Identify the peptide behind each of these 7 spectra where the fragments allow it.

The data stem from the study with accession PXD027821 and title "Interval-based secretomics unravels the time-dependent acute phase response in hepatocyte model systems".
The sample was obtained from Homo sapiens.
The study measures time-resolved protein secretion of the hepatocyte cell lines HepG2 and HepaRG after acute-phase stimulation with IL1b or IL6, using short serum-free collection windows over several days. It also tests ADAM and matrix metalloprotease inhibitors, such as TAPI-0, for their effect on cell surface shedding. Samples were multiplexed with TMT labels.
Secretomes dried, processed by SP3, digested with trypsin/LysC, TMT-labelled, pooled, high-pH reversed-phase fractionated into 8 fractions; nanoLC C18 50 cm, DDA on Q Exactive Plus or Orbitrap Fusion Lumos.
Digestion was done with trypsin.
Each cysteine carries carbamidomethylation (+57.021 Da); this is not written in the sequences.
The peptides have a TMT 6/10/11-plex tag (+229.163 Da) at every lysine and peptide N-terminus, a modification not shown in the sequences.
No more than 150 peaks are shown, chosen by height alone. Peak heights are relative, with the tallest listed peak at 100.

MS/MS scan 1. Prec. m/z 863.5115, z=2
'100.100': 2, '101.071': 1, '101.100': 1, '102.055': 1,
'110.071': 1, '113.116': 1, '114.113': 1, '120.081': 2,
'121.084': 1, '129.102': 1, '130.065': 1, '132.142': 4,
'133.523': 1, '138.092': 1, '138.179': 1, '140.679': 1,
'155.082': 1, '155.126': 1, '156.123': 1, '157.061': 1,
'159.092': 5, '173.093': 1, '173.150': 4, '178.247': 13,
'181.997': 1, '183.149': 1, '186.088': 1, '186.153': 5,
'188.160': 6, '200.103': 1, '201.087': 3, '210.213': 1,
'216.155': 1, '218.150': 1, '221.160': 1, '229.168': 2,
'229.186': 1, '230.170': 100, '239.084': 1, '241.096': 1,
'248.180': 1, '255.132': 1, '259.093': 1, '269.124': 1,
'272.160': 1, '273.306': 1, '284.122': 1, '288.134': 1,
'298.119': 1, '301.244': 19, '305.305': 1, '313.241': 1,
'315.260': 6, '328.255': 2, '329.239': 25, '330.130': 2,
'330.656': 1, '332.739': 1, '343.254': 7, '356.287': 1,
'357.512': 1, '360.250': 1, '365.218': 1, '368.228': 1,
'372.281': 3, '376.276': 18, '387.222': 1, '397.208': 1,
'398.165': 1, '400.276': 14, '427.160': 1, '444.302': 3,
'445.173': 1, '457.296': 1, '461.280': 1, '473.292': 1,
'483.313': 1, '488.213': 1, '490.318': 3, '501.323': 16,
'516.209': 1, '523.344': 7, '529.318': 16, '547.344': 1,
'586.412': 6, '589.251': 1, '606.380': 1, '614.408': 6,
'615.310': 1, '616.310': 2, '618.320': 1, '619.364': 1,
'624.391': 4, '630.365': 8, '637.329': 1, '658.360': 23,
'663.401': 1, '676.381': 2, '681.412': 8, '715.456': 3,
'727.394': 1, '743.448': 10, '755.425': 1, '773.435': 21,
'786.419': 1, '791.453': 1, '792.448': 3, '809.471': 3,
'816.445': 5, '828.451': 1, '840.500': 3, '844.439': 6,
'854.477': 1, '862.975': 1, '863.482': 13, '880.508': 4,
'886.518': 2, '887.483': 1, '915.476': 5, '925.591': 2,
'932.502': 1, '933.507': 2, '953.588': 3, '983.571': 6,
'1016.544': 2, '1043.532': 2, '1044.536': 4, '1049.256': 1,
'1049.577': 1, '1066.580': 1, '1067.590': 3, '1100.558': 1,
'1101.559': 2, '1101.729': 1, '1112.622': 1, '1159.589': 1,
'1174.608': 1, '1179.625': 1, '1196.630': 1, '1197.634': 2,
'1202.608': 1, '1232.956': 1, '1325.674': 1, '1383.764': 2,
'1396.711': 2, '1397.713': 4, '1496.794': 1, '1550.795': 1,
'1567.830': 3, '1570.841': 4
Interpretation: ITGIEPLPGENK, probability 0.99
Ion assignments: 102.055 is E immonium | 230.170 is cleaved tag | 272.160 is internal-TGI | 284.122 is internal-PGE | 315.260 is a1 | 343.254 is b1 | 365.218 is internal-PLPG | 376.276 is y1 | 397.208 is internal-GIEP | 398.165 is internal-PGEN | 444.302 is b2 | 473.292 is y2-17 | 483.313 is b3-18 | 490.318 is y2 | 501.323 is b3 | 586.412 is a4 | 614.408 is b4 | 619.364 is y3 | 676.381 is y4 | 715.456 is a5 | 743.448 is b5 | 755.425 is y5-18 | 773.435 is y5 | 840.500 is b6 | 886.518 is y6 | 925.591 is a7 | 953.588 is b7 | 983.571 is y7 | 1112.622 is y8 | 1383.764 is y11

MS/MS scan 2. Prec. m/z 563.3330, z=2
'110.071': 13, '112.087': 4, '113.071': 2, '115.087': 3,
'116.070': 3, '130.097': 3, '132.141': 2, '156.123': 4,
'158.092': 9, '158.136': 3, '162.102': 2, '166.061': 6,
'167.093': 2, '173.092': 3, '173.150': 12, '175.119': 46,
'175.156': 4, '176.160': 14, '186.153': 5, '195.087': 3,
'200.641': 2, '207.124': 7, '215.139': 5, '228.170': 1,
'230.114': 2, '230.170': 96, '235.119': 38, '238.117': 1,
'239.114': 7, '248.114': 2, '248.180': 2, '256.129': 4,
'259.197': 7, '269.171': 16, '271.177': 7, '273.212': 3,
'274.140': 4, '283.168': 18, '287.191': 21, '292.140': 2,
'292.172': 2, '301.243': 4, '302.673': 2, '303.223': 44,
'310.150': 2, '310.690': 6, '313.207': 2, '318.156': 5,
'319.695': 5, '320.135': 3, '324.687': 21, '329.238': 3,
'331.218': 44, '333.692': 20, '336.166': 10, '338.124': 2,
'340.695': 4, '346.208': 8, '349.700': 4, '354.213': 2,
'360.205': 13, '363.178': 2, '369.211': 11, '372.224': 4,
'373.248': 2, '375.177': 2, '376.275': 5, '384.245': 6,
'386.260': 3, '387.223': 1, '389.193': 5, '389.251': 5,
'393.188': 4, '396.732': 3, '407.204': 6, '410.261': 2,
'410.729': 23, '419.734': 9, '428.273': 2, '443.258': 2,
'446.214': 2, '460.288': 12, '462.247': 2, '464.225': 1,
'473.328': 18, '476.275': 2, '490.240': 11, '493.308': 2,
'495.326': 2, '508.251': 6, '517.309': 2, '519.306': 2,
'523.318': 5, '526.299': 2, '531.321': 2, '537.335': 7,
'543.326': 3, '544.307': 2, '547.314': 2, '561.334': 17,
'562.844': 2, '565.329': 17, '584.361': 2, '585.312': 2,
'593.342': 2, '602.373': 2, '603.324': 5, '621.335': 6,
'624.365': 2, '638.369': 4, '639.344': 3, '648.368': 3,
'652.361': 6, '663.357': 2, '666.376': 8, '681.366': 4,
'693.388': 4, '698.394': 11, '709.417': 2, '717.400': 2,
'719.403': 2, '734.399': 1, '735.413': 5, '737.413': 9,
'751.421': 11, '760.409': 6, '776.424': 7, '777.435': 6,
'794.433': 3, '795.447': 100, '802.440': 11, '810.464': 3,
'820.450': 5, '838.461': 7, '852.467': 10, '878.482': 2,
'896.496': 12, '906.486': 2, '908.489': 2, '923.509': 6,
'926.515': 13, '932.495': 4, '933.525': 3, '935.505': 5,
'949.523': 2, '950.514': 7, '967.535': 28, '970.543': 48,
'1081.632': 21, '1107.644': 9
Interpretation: TPHTATLR, probability 0.99
Ion assignments: 110.071 is H immonium | 112.087 is R-17 immonium | 158.092 is y1-17 | 173.092 is internal-TA | 175.119 is y1 | 207.124 is internal-PH-28 | 215.139 is internal-TL | 230.170 is cleaved tag | 235.119 is internal-PH | 239.114 is internal-HT | 256.129 is internal-TAT-18 | 271.177 is y2-17 | 274.140 is internal-TAT | 292.140 is internal-HTA-18 | 303.223 is a1 | 310.150 is internal-HTA | 318.156 is internal-PHT-18 | 324.687 is b4-18^2+ | 331.218 is b1 | 333.692 is b4^2+ | 336.166 is internal-PHT | 340.695 is y6-18^2+ | 349.700 is y6^2+ | 360.205 is b5-18^2+ | 369.211 is b5^2+ | 372.224 is y3-17 | 387.223 is internal-TATL | 389.251 is y3 | 407.204 is internal-PHTA | 410.261 is b2-18 | 410.729 is b6-18^2+ | 419.734 is b6^2+ | 428.273 is b2 | 443.258 is y4-17 | 460.288 is y4 | 476.275 is b7^2+ | 508.251 is internal-PHTAT | 537.335 is a3 | 543.326 is y5-18 | 544.307 is y5-17 | 547.314 is b3-18 | 561.334 is y5 | 565.329 is b3 | 621.335 is internal-PHTATL | 648.368 is b4-18 | 666.376 is b4 | 681.366 is y6-17 | 698.394 is y6 | 709.417 is a5 | 719.403 is b5-18 | 737.413 is b5 | 795.447 is y7 | 810.464 is a6 | 820.450 is b6-18 | 838.461 is b6

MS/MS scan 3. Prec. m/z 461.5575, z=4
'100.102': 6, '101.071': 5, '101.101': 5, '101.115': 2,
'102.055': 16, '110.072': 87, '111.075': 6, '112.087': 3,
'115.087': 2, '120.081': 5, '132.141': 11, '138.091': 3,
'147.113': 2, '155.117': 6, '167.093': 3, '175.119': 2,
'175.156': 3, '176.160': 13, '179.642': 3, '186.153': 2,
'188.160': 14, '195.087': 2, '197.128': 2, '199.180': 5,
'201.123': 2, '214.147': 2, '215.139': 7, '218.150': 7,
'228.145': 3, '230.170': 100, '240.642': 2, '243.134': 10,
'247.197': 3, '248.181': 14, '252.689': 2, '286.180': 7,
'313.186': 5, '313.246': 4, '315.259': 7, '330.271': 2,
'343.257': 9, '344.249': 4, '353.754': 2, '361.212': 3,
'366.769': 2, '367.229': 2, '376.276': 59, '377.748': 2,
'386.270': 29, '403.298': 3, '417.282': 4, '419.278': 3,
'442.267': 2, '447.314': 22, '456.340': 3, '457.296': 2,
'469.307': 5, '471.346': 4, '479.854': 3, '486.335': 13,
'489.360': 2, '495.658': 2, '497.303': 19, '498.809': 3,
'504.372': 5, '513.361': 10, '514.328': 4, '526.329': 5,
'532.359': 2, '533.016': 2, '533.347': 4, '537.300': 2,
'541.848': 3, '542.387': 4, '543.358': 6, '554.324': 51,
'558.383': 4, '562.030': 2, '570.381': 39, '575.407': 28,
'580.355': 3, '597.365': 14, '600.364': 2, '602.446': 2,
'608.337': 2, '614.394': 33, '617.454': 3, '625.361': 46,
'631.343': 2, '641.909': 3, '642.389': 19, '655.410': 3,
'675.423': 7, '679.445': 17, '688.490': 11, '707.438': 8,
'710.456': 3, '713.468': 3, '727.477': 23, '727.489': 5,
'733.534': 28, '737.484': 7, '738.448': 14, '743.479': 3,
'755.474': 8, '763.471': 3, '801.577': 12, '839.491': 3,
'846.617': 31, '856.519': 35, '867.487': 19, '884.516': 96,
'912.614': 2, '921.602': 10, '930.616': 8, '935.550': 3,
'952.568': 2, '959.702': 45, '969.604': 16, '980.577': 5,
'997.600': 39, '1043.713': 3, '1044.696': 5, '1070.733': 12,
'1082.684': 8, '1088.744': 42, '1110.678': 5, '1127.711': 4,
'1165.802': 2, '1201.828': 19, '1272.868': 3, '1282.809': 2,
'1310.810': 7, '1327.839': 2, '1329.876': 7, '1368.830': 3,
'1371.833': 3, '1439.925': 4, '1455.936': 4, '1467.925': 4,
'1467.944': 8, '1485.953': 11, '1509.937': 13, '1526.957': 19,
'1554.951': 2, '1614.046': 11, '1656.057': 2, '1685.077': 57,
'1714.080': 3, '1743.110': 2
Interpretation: RQGALELIKK, probability 0.99
Ion assignments: 101.071 is Q immonium | 102.055 is E immonium | 112.087 is R-17 immonium | 215.139 is internal-LE-28 | 230.170 is cleaved tag | 243.134 is internal-LE | 286.180 is b3^2+ | 313.186 is b4-17^2+ | 376.276 is y1 | 386.270 is b1 | 457.296 is precursor-17^4+ | 471.346 is internal-IK | 486.335 is a2 | 497.303 is b2-17 | 514.328 is b2 | 543.358 is a3 | 554.324 is b3-17 | 614.394 is a4 | 625.361 is b4-17 | 642.389 is b4 | 727.477 is a5 | 733.534 is y2 | 738.448 is b5-17 | 755.474 is b5 | 846.617 is y3 | 856.519 is a6 | 867.487 is b6-17 | 884.516 is b6 | 959.702 is y4 | 969.604 is a7 | 980.577 is b7-17 | 997.600 is b7 | 1070.733 is y5-18 | 1082.684 is a8 | 1088.744 is y5 | 1110.678 is b8 | 1201.828 is y6 | 1272.868 is y7 | 1329.876 is y8 | 1439.925 is y9-18 | 1467.944 is b9

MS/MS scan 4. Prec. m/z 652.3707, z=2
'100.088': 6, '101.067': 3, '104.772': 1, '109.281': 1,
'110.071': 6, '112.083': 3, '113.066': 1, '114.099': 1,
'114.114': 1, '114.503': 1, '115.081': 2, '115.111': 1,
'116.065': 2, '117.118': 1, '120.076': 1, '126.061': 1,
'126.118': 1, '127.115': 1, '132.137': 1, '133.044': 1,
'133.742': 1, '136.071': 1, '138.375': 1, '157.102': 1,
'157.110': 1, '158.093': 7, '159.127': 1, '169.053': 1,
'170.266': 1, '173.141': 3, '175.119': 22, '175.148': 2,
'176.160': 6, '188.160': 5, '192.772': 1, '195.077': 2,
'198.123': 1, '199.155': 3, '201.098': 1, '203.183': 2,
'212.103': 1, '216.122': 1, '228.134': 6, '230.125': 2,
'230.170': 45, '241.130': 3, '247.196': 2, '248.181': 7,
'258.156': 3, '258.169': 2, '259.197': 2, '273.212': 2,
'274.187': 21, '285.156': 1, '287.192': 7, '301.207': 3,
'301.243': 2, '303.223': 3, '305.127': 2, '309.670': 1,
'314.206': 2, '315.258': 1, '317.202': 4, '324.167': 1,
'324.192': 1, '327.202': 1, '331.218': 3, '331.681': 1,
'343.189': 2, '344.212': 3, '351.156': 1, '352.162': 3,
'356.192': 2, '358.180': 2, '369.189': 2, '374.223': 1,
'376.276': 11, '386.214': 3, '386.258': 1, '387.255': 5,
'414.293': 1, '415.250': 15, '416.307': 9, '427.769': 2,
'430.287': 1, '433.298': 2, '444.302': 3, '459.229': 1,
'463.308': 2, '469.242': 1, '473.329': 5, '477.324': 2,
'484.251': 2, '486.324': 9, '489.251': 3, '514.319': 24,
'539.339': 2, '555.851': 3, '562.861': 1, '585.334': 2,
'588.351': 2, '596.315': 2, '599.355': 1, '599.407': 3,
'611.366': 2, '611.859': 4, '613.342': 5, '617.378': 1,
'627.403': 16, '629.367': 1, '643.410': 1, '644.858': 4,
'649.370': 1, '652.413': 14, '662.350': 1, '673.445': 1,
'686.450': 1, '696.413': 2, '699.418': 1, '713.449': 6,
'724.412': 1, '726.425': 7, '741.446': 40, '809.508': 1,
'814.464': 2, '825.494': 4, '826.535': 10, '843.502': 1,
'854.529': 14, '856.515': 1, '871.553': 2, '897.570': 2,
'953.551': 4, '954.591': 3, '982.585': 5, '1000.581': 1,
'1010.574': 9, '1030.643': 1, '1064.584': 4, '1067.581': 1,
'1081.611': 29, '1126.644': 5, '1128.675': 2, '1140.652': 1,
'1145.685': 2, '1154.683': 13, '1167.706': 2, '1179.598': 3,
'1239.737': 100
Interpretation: GQVLNIQM(ox)R, probability 0.99
Ion assignments: 126.118 is tag reporter | 158.093 is y1-17 | 175.119 is y1 | 230.170 is cleaved tag | 258.156 is y2-64 | 259.197 is a1 | 287.192 is b1 | 305.127 is y2-17 | 327.202 is internal-VLN | 356.192 is internal-NIQ | 386.214 is y3-64 | 387.255 is a2 | 415.250 is b2 | 486.324 is a3 | 514.319 is b3 | 599.407 is a4 | 613.342 is y5-64 | 627.403 is b4 | 713.449 is a5 | 724.412 is b5-17 | 726.425 is y6-64 | 741.446 is b5 | 825.494 is y7-64 | 826.535 is a6 | 854.529 is b6 | 953.551 is y8-64 | 954.591 is a7 | 982.585 is b7

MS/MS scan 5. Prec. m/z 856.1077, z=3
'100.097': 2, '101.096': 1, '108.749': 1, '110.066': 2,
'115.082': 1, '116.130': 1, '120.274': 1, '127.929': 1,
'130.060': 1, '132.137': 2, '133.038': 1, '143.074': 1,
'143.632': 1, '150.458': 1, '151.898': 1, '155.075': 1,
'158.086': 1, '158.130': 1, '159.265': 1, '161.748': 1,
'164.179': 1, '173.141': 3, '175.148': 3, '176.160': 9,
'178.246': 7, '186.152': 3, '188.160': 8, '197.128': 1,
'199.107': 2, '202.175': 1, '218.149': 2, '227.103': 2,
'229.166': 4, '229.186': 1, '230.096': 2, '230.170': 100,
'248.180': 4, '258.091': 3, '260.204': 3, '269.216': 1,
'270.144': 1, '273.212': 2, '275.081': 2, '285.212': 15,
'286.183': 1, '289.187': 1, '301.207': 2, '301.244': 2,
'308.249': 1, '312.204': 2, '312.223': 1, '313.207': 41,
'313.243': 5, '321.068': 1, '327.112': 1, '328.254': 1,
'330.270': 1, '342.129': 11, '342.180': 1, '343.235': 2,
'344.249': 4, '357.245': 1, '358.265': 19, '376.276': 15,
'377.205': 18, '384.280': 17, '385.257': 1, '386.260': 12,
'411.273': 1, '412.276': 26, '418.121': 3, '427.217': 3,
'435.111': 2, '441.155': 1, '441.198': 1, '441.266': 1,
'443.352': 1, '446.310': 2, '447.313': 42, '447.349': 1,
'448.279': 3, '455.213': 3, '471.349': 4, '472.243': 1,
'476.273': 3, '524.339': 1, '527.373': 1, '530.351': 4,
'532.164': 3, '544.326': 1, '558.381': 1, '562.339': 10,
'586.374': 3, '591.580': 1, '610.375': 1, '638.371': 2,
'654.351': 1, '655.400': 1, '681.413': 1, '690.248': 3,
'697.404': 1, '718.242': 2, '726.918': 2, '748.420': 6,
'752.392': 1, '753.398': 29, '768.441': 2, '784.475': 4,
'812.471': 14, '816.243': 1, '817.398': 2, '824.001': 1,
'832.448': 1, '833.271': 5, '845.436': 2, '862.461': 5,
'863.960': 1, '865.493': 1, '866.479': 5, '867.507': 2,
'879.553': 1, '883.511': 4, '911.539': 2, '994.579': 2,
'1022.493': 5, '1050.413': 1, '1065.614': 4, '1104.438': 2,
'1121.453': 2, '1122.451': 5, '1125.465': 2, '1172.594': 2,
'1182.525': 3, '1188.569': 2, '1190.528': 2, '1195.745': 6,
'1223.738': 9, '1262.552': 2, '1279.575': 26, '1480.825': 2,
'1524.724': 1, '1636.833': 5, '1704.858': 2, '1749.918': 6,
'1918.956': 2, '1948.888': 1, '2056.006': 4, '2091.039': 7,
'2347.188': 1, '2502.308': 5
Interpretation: M(ox)VPEDIKPCCNWDAK, probability 0.99
Ion assignments: 230.170 is cleaved tag | 342.129 is internal-PED | 358.265 is y1-18 | 376.276 is y1 | 377.205 is b1 | 412.276 is b2-64 | 418.121 is internal-PCC | 435.111 is internal-CCN | 441.198 is internal-VPED | 447.313 is y2 | 448.279 is a2 | 455.213 is internal-PEDI | 476.273 is b2 | 532.164 is internal-PCCN | 544.326 is y3-18 | 562.339 is y3 | 586.374 is internal-DIK | 638.371 is b4-64 | 718.242 is internal-PCCNW | 748.420 is y4 | 753.398 is b5-64 | 812.471 is internal-PEDIK | 817.398 is b5 | 833.271 is internal-PCCNWD | 845.436 is y5-17 | 862.461 is y5 | 866.479 is b6-64 | 1022.493 is y6 | 1182.525 is y7 | 1223.738 is b7-64 | 1262.552 is y8-17 | 1279.575 is y8 | 1480.825 is b9-64 | 1636.833 is y9 | 1704.858 is b10 | 1749.918 is y10 | 2056.006 is b13-64 | 2091.039 is y13

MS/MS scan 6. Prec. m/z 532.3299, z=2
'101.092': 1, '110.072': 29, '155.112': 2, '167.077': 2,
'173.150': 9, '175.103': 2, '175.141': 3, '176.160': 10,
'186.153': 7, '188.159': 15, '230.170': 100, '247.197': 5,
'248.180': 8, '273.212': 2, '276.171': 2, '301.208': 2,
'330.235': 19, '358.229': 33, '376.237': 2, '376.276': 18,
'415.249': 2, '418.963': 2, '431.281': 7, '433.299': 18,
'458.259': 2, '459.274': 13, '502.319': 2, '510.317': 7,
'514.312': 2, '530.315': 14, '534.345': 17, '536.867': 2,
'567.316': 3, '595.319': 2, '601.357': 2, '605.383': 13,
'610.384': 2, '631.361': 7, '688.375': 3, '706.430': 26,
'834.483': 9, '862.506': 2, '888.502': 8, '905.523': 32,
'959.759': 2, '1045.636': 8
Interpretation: AGATASK, probability 0.80 or AGTAASK, probability 0.05
Two adjacent residues could be the other way round.
Ion assignments, assuming the first: 230.170 is cleaved tag | 273.212 is a1 | 301.208 is b1 | 330.235 is a2 | 358.229 is b2 | 376.276 is y1 | 502.319 is a4 | 530.315 is b4 | 534.345 is y3 | 601.357 is b5 | 706.430 is y5

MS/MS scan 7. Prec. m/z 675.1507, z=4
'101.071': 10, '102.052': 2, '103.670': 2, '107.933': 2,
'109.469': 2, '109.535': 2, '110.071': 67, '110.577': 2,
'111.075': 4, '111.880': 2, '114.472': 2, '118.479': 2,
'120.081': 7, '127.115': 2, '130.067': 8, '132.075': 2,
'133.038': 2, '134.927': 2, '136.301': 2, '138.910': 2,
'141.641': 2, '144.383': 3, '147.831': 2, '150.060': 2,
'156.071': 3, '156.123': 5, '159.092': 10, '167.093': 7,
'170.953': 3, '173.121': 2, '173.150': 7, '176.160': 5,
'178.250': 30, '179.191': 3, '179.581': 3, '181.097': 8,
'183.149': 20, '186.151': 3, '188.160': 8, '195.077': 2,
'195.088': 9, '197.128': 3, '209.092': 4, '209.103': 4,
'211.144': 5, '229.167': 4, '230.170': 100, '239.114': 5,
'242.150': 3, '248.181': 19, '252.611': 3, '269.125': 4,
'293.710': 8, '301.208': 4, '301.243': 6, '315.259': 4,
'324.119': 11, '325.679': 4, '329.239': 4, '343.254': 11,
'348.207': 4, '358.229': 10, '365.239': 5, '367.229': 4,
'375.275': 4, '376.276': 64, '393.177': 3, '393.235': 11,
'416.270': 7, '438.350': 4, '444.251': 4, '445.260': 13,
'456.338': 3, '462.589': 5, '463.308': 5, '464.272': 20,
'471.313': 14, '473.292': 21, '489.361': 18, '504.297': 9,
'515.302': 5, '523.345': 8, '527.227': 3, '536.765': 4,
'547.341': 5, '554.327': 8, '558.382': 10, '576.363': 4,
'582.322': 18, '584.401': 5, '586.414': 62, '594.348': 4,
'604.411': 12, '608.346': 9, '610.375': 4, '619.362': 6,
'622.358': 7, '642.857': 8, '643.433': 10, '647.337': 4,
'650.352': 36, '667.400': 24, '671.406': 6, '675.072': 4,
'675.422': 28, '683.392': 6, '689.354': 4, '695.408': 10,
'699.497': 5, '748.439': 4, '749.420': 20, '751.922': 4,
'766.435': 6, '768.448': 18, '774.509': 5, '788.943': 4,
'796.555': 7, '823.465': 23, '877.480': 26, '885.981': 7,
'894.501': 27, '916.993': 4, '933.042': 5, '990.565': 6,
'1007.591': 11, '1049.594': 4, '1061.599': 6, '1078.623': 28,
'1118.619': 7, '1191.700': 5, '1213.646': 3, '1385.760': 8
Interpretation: TNHIQALAHSTVGQTLPIPLK, probability 0.99
Ion assignments: 101.071 is Q immonium | 110.071 is H immonium | 111.075 is H immonium 13C | 230.170 is cleaved tag | 293.710 is y3^2+ | 348.207 is b4^2+ | 376.276 is y1 | 445.260 is b2 | 489.361 is y2 | 504.297 is b7^2+ | 554.327 is a3 | 582.322 is b3 | 586.414 is y3 | 608.346 is b9^2+ | 642.857 is b10-18^2+ | 695.408 is b4 | 699.497 is y4 | 751.922 is b12^2+ | 796.555 is y5 | 823.465 is b5 | 877.480 is b6-17 | 885.981 is b15-18^2+ | 894.501 is b6 | 990.565 is b7-17 | 1007.591 is b7 | 1061.599 is b8-17 | 1078.623 is b8 | 1385.760 is b11-18